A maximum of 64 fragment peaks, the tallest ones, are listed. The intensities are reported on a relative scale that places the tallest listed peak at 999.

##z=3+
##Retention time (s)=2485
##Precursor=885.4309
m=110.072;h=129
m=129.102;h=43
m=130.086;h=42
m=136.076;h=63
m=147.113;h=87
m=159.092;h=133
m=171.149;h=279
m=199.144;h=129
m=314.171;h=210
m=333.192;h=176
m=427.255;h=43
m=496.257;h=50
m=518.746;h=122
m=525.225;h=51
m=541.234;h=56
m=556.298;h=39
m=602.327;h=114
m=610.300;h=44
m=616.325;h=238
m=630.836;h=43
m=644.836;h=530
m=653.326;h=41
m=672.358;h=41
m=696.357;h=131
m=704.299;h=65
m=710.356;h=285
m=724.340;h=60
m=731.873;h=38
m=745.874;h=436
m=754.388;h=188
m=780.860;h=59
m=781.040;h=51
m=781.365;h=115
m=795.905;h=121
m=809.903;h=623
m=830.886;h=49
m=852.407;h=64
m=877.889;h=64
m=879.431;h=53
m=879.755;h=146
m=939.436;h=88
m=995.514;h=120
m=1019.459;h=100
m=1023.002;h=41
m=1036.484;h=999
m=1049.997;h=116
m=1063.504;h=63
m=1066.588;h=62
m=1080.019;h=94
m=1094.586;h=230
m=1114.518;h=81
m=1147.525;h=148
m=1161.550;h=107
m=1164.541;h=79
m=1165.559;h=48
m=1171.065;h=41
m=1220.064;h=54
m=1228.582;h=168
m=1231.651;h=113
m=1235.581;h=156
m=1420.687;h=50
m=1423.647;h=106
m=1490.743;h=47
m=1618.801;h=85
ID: [Acetyl]-GRPISGQKEVHGMAQPSQNNYWK, highly likely
Calculated monoisotopic mass: 2653.2820 Da | Intensity explained: 71% | Precursor neutral mass: 2653.271 Da
Explained peaks:
1036.48  y8
809.90  b15++
644.84  b12++
745.87  b14++
710.36  b13++
616.33  b11++
1094.59  b10
333.19  y2
1235.58  y10
1147.53  y9-NH3
879.76  precursor-NH3+++
159.09  immonium W
110.07  immonium H
518.75  y8++
995.51  b9
1231.65  b11
1161.55  b21++
1423.65  y12
1019.46  y8-NH3
1080.02  b20++
939.44  y7
147.11  y1
1618.80  b15
1164.54  y9
704.30  internal PSQNNY
852.41  y6
136.08  immonium Y
724.34  y5
780.86  y13++
541.23  internal PSQNN
879.43  precursor-H2O+++
496.26  y3
1490.74  b14
610.30  y4
129.10  y1-H2O
130.09  y1-NH3
1023.00  b19++

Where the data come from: Sample source (organism): Homo sapiens. Fragmentation was carried out by HCD.